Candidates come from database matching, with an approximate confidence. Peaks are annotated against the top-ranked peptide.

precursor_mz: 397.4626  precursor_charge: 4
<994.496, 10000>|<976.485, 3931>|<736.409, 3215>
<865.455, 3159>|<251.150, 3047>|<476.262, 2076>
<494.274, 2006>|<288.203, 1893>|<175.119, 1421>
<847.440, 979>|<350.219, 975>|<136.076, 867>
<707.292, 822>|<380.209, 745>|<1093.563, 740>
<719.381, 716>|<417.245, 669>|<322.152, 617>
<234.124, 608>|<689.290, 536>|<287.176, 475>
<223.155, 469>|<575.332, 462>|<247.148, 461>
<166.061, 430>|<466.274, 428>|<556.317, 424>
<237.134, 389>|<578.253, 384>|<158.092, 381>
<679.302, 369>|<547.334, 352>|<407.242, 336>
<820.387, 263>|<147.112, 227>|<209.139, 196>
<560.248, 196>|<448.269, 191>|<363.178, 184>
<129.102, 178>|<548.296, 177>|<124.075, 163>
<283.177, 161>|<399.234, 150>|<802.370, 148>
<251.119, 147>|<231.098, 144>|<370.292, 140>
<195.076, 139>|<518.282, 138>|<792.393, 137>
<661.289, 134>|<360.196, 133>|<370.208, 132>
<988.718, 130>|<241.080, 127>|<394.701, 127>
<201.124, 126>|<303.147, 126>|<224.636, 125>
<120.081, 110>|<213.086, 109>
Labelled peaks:
y1: 175.119
y2: 288.203
y3: 417.245
y4^2: 287.176
y5: 736.409
y6: 865.455
y7: 994.496
y8: 1093.563
b2: 251.150
b3: 350.219
b4: 407.242
b5: 494.274
y1-17: 158.092
y3-18: 399.234
y4-17: 556.317
y5-17: 719.381
y5-17^2: 360.196
y6-18: 847.440
y7-18: 976.485
b5-18: 476.262
b6-18: 575.332
a2: 223.155
a5: 466.274
int HV-28: 209.139
int HV: 237.134
int EEYR: 578.253
immonium Y: 136.076
Top candidate: LHVGSVEEYRELR 0.99
PTMs: none
Chemical formula: C69H111N21O22
Explained intensity: 82%
Backbone bonds with an ion: 11 of 12

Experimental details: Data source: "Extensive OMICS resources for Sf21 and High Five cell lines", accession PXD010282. Organisms in this study: Spodoptera frugiperda and Trichoplusia ni. Experimental condition: strain: High Five; material: cells; extract: tryptic peptides, high pH reversed-phase prefractionated; method: MaxQuant Andromeda peak list, HCD FTMS. Digestion protease: trypsin. Note that fragments of known charge are reported as if singly charged.